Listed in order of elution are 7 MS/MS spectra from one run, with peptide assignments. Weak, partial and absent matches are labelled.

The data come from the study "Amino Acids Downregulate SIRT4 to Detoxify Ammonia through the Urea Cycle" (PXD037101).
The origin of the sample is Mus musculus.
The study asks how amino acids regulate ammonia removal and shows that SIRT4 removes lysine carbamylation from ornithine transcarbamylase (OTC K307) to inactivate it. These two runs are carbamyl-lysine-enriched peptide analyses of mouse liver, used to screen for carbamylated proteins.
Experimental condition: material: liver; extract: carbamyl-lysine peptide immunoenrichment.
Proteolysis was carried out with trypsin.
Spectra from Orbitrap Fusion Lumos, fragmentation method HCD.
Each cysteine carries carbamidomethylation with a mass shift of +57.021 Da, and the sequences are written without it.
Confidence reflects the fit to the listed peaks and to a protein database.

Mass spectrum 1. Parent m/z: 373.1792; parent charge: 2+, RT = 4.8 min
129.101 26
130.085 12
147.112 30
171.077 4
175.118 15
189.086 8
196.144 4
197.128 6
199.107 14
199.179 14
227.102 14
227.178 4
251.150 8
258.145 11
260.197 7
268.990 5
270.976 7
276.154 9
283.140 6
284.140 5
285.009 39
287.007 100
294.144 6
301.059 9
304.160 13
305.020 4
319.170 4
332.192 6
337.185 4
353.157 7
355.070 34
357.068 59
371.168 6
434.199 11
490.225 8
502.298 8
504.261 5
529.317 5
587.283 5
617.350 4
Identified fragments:
y1 175.118
y2 304.160
y4 490.225
y5 587.283
y5++ 294.144
Shortlist: {"GTPADER": "fairly confident"}
Calculated monoisotopic mass: 744.3402 Da
Cleavages seen: 4 of 6
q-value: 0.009
Species: Mus musculus
Measured neutral mass: 744.344 Da

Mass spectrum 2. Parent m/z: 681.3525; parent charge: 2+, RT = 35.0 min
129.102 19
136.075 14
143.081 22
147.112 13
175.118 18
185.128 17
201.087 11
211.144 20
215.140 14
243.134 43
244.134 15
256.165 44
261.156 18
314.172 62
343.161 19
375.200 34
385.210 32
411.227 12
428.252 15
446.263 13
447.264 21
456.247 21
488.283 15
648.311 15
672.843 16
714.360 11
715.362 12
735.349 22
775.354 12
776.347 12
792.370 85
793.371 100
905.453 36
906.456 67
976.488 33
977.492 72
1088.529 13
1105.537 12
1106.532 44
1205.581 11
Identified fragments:
y1 147.112
y2 261.156
y3 375.200
y4 488.283
y5 648.311
y6 735.349
y7 792.370
y8 905.453
y9 976.488
y10 1105.537
b2 143.081
b3 256.165
b4 385.210
b5 456.247
y1-H2O 129.102
y2-NH3 244.134
y7-NH3 775.354
a5 428.252
internal-ALE 314.172
y7 13C 793.371
y8 13C 906.456
y9 13C 977.492
y10 13C 1106.532
Shortlist: {"AALEALGSCLNNK as its M+1 isotope": "fairly confident"}
Calculated monoisotopic mass: 1359.6816 Da
Cleavages seen: 11 of 12
Measured neutral mass: 1360.690 Da (M+1 peak)

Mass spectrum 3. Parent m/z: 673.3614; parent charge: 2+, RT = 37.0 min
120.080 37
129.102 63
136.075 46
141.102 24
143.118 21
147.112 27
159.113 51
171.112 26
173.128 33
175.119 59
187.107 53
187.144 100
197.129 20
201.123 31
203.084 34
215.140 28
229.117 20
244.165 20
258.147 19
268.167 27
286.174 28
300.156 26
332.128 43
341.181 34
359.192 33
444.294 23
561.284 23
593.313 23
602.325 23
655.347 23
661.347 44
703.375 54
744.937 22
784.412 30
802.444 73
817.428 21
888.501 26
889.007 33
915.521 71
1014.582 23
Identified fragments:
y1 175.119
y5 602.325
y6 703.375
y7 802.444
y8 915.521
y9 1014.582
b2 203.084
b3 332.128
internal-AEV 300.156
Shortlist: {"MAEVLVTGEQLR": "confident"}
Calculated monoisotopic mass: 1344.7071 Da
Cleavages seen: 7 of 11
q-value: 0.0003
Measured neutral mass: 1344.708 Da

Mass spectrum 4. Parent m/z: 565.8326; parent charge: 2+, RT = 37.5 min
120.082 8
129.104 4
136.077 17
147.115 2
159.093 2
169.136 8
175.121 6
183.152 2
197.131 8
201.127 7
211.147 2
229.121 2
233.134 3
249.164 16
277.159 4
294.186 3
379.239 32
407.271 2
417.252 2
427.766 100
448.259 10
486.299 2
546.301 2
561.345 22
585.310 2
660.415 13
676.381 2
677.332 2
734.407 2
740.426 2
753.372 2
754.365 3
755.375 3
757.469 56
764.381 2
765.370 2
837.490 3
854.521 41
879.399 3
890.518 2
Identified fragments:
y1 175.121
y4 448.259
y5 561.345
y6 660.415
y7 757.469
y7++ 379.239
y8 854.521
y8++ 427.766
b2 277.159
y8-NH3 837.490
a2 249.164
internal-PV-CO 169.136
internal-PV 197.131
internal-IS 201.127
internal-PPV 294.186
internal-PPVI 407.271
imm. Y 136.077
Shortlist: {"LYPPVISVSR": "confident"}
Calculated monoisotopic mass: 1129.6495 Da
Cleavages seen: 6 of 9
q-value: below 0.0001
Species: Mus musculus
Measured neutral mass: 1129.651 Da

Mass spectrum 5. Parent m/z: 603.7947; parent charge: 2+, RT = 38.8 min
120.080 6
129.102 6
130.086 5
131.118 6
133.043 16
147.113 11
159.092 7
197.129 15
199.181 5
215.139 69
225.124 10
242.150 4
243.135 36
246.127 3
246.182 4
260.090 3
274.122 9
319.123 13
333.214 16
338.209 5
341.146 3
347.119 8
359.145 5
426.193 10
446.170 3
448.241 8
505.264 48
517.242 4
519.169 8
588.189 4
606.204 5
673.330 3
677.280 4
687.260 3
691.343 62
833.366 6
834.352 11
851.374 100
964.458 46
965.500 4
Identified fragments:
y1 147.113
y2 246.182
y3 333.214
y4 448.241
y5 505.264
y6 691.343
y7 851.374
y7++ 426.193
y8 964.458
b2 243.135
y1-H2O 129.102
y1-NH3 130.086
y6-H2O 673.330
y7-H2O 833.366
y7-NH3 834.352
b2-H2O 225.124
b3-H2O 338.209
a2 215.139
internal-IC-CO 246.127
internal-GDS 260.090
internal-IC 274.122
internal-CW-CO 319.123
internal-CW 347.119
internal-WGDS 446.170
internal-CWGD 519.169
imm. C(cam) 133.043
imm. W 159.092
Shortlist: {"ELICWGDSVK": "confident"}
Calculated monoisotopic mass: 1205.5751 Da
Cleavages seen: 8 of 9
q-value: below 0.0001
Species: Mus musculus
Measured neutral mass: 1205.575 Da

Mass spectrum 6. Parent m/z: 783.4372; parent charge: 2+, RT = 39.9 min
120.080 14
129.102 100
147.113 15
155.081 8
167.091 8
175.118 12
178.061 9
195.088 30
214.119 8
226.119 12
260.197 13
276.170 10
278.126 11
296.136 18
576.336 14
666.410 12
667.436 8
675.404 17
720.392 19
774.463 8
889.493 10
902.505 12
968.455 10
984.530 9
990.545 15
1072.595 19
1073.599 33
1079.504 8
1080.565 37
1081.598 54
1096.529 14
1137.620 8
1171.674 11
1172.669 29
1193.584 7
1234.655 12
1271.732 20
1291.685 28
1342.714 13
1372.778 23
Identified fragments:
y1 175.118
y10 1072.595
y11 1171.674
b2 195.088
b3 296.136
b3-H2O 278.126
a2 167.091
Shortlist: {"GHTVVGVEISEIGIR": "fairly confident"}
Calculated monoisotopic mass: 1564.8573 Da
Cleavages seen: 5 of 14
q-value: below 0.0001
Species: Mus musculus
Measured neutral mass: 1564.860 Da

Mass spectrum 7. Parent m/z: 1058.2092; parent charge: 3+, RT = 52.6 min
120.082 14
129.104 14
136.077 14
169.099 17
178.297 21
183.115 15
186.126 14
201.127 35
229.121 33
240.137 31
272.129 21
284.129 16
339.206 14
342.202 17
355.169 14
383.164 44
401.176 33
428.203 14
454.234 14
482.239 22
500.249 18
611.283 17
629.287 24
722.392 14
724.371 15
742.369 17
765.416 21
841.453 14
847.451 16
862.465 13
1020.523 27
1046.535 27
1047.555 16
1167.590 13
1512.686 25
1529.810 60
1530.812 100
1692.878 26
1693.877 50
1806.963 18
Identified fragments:
y7 862.465
y9 1020.523
y14 1529.810
y14++ 765.416
y15 1692.878
b2 229.121
b4 401.176
b5 500.249
b6 629.287
b7 742.369
b8 841.453
y1-H2O 129.104
b4-H2O 383.164
b5-H2O 482.239
b6-H2O 611.283
b7-H2O 724.371
a2 201.127
internal-VGD 272.129
internal-PAD 284.129
imm. Y 136.077
y14 13C 1530.812
y15 13C 1693.877
Shortlist: {"EVGDVEIVVNNAGAIYPADLLSAKDEEITK": "tentative"}
Measured neutral mass: 3171.606 Da